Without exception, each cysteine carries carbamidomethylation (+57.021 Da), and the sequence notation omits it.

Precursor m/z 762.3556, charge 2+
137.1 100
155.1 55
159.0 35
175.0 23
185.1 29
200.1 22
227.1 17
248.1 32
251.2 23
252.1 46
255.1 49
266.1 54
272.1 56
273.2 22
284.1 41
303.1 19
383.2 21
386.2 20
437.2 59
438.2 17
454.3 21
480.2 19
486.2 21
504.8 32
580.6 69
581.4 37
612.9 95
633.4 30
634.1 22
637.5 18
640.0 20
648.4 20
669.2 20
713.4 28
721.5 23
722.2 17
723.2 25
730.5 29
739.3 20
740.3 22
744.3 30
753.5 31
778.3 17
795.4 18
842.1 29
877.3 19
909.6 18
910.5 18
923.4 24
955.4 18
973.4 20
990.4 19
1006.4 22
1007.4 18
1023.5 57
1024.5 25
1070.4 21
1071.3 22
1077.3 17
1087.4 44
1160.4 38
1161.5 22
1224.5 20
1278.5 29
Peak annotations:
m/z 155.1: y1
m/z 284.1: y2
m/z 383.2: y3
m/z 454.3: y4
m/z 973.4: y8
m/z 1087.4: y9
m/z 1224.5: y10
m/z 612.9: y10(2+)
m/z 669.2: y11(2+)
m/z 437.2: b3
m/z 795.4: b6
m/z 923.4: b7
m/z 1070.4: b8
m/z 137.1: y1-H2O
m/z 955.4: y8-H2O
m/z 778.3: b6-NH3
m/z 272.1: a2
m/z 753.5: precursor-H2O(2+)
m/z 438.2: b3+i
Sequences that fit:
#1 WLHNEDQM(+15.99)AVEK(+8.01) [99%]
Modifications: oxidation on M8 and a heavy SILAC label on K12
Elemental formula: C59[13C]6H98N16[15N]2O22S
Explained intensity: 36%
Cleavages seen: 10 of 11
Precursor neutral mass: 1522.697 Da
Order taken from the database: E5-D6

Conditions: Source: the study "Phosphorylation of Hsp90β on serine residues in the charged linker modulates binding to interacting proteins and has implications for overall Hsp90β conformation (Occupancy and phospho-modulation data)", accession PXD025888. Material from Homo sapiens was analysed. Instrument = Orbitrap Fusion. The fragment scans are low resolution (about ±0.5 m/z).